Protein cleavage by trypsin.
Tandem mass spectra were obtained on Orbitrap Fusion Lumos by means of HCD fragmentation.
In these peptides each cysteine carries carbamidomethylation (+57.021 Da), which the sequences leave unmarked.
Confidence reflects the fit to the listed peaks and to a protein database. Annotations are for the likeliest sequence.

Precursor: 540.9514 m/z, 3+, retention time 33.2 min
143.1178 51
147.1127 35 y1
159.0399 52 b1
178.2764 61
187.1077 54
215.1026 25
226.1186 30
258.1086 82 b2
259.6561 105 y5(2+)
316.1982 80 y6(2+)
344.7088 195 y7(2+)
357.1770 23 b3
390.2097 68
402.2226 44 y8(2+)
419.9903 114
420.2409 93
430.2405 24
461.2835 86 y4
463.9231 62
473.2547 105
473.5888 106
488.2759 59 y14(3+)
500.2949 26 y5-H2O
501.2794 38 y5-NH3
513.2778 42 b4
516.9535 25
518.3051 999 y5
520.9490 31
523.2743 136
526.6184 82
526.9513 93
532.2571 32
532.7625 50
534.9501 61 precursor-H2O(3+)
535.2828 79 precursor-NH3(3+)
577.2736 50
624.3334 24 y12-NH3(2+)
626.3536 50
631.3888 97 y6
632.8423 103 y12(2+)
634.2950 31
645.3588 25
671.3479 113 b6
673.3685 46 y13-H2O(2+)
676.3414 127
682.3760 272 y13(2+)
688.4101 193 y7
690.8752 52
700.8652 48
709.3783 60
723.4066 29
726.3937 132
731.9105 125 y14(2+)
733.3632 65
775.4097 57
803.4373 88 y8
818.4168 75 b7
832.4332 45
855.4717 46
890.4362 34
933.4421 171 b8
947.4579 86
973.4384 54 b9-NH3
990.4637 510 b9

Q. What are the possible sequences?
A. (carb)-DVVRTGFDGLGGRTK (probable, 90%)